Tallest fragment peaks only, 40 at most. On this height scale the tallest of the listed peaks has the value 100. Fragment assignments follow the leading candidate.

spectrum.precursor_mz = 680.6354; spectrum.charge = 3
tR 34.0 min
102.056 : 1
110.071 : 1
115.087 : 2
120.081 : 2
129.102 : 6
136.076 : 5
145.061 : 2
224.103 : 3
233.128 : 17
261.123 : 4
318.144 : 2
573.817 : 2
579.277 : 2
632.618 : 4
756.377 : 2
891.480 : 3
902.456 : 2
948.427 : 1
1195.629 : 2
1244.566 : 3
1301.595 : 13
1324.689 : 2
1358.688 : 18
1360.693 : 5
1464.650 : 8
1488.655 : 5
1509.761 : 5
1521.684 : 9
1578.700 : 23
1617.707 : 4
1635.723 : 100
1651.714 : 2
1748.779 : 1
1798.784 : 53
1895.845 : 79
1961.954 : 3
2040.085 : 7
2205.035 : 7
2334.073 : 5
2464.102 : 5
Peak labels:
imm F 120.081
imm Y 136.076
b2 145.061
b3-H2O 224.103
int PY-CO 233.128
int PY 261.123
int PYG 318.144
y12++ 579.277
y20+++ 632.618
y20++ 948.427
y13 1244.566
y14 1301.595
y15 1464.650
y16 1521.684
y17 1578.700
y18-H2O 1617.707
y18 1635.723
y19 1798.784
y20 1895.845
Best candidate: GSPYGGGYGSGGGSGGYGSRRF
P(correct): 0.90
Calculated monoisotopic mass: 2038.8882 Da; Explained intensity: 80%; Backbone bonds with an ion: 9 of 21; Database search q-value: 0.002; Order taken from the database: G1-S2, G11-F22

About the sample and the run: The sample comes from Mus musculus. Undigested sample; no protease applied. The experiment used Q Exactive as its mass spectrometer.